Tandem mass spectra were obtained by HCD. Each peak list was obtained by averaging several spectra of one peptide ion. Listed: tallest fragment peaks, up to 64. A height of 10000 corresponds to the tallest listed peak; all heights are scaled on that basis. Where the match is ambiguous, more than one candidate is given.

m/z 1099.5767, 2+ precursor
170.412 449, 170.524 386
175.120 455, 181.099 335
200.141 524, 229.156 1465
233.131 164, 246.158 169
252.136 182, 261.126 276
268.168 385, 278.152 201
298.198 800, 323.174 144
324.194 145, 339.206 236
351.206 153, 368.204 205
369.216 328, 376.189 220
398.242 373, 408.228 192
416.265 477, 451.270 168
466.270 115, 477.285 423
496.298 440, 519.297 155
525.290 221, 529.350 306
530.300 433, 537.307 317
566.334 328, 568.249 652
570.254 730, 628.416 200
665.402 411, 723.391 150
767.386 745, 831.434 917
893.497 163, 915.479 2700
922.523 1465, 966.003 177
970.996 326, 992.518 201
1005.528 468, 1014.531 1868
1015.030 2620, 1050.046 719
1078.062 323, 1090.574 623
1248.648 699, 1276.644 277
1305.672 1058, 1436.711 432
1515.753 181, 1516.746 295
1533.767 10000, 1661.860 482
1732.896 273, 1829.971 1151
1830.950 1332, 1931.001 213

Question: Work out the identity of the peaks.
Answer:
175.120: y1
200.141: internal AK
246.158: y2
268.168: b3
351.206: b4-H2O
369.216: b4
398.242: internal TPAK
416.265: y4
466.270: b5
519.297: b6-H2O
525.290: internal PAKPM
529.350: y5
537.307: b6
628.416: y6
665.402: b7
767.386: y14(2+)
831.434: y15(2+)
893.497: b9
915.479: y17(2+)
922.523: y8
966.003: y18(2+)
1005.528: y19-H2O(2+)
1014.531: y19(2+)
1015.030: y19(2+) 13C
1050.046: y20(2+)
1090.574: p-H2O(2+)
1248.648: y11
1276.644: b13
1305.672: y12
1436.711: y13
1515.753: y14-H2O
1516.746: y14-NH3
1533.767: y14
1661.860: y15
1732.896: y16
1931.001: y18

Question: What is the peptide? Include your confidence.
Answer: VAPTPAKPMGPNDYMVIGLAR 0.99

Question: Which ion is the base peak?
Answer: mz=1533.767; ion=y14; description=the last 14 residues (PMGPNDYMVIGLAR), charge 1+

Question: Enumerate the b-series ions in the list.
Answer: b3, b4, b5, b6, b7, b9 and b13.

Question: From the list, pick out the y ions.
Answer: y1, y2, y4, y5, y6, y8, y11, y12, y13, y14, y15, y16, y17, y18, y19 and y20.

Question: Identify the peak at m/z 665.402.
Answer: Peak at m/z 665.402, assigned b7: the first 7 residues (VAPTPAK), charge 1+.